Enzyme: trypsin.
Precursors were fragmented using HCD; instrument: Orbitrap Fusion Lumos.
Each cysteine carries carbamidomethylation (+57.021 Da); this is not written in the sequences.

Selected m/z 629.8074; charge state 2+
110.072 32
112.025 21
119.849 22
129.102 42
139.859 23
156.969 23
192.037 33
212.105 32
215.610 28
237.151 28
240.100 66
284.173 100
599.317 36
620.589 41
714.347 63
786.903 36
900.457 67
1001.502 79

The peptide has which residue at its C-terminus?
K, lysine.

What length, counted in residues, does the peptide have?
Length: 11 residues.

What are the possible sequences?
EQTSVDSLDHK
Posterior probability: 99%

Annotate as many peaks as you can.
y2 = 284.173, y5 = 599.317, y6 = 714.347, y8 = 900.457, y9 = 1001.502, y1-H2O = 129.102, b2-H2O = 240.100, H immonium = 110.072